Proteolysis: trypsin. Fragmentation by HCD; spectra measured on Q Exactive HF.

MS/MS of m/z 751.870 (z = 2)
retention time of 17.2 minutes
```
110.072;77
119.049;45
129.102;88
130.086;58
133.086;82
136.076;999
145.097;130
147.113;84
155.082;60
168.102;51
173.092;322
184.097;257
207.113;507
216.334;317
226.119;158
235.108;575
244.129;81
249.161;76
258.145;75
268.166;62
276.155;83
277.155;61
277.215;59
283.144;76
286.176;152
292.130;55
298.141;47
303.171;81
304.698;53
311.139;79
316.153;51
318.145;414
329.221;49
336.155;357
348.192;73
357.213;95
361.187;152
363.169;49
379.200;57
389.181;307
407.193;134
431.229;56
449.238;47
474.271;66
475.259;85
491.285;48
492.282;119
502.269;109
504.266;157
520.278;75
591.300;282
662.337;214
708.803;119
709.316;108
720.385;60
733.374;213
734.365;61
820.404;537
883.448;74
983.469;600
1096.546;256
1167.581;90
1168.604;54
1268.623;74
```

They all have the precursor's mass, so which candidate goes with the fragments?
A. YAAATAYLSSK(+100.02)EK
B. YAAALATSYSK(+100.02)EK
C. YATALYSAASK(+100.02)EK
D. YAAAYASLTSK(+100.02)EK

Select C (YATALYSAASK(+100.02)EK). b and y ions matched to peaks: 6 for A, 6 for B, 14 for C and 6 for D.

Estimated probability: 99%
What each peak is:
  136.076 immonium Y
  983.469 y8
  235.108 b2
  820.404 y7
  207.113 a2
  318.145 b3-H2O
  336.155 b3
  173.092 int AT
  389.181 b4-H2O
  591.300 y4
  1096.546 y9
  662.337 y5
  733.374 y6
  226.119 int ATA-H2O
  504.266 y3
  286.176 int TAL
  407.193 b4
  145.097 int AT-CO
  492.282 a5
  502.269 b5-H2O
  357.213 int ATAL
  1167.581 y10
  129.102 y1-H2O
  147.113 y1
  276.155 y2
  244.129 int ATA
  249.161 int LY-CO
  258.145 y2-H2O
  520.278 b5
  348.192 int ALY
  268.166 int TAL-H2O
  277.155 int LY
  155.082 int AT-H2O
  130.086 y1-NH3
  379.200 a4
  316.153 int SK(+100.02)
  298.141 int SK(+100.02)-H2O
  449.238 int TALY